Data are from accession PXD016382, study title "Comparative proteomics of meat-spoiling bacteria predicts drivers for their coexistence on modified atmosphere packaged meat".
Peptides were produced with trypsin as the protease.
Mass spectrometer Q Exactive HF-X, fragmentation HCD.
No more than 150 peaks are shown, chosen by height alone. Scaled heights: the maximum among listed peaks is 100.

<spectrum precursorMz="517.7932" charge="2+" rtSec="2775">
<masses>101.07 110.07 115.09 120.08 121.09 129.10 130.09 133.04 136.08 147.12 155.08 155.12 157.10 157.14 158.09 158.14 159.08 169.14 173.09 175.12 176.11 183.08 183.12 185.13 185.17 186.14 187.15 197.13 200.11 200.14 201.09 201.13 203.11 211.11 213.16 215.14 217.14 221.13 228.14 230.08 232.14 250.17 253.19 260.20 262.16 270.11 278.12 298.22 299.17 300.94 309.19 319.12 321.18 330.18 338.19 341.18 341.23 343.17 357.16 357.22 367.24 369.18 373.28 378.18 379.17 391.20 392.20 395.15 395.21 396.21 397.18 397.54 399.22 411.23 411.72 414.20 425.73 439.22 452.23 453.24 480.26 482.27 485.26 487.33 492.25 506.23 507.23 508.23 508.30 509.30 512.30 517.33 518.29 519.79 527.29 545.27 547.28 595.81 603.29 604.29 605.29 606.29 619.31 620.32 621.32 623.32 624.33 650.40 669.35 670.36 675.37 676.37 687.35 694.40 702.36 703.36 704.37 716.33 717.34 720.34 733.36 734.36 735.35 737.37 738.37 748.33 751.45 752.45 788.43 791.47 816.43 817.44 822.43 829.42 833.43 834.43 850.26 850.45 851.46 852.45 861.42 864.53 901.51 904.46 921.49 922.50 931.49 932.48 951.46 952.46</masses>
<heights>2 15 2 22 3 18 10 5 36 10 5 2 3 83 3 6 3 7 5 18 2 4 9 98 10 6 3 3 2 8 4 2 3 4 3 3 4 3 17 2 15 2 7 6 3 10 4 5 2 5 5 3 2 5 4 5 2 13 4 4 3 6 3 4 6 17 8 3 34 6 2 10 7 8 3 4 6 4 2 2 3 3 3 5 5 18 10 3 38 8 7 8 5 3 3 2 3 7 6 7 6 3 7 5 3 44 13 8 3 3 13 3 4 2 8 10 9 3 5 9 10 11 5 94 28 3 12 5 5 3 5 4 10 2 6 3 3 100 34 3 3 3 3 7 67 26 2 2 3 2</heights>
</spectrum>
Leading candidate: IALNDLYGR
Est. probability: 0.99
Modifications: none; Molecular formula: C46H75N13O14; Monoisotopic mass: 1033.5556 Da; Precursor mass error: +15.6 ppm; Bond coverage: 8 of 8; Protein match: Glycoside hydrolase family 1 protein (CNY62_04770, A0A291C192); Protein positions: 355-363; Observed mass: 1033.572 Da; Residues the ladder does not order: none
Labelled peaks: y1 +R (175.12), y2 +G (232.14), y3 +Y (395.21), y4 +L (508.30), y5 +D (623.32), y6 +N (737.37), y7 +L (850.45), y7^2+ (425.73), y8 +A (921.49), b2 +IA (185.13), b3 +L (298.22), b5 +ND (527.29), y1-NH3 (158.09), y3-NH3 (378.18), y6-NH3 (720.34), y7-NH3 (833.43), y8-NH3 (904.46), a2 (157.14), LN-CO internal (200.14), LN internal (228.14), ND internal (230.08), ALN internal (299.17), LND internal (343.17), ALND internal (414.20), immonium Y (136.08), a2 iso1 (158.14), b2 iso1 (186.14), y3 iso1 (396.21), y4 iso1 (509.30), y5 iso1 (624.33), y6 iso1 (738.37), y7-NH3 iso1 (834.43), y7 iso1 (851.46), y8 iso1 (922.50)
Likely also present: KEVMDVLNIDSER (3+), giving b3 (357.22), y3 (391.20), y4 (506.23), b5 (603.29), y5 (619.31), b6 (702.36), y6 (733.36)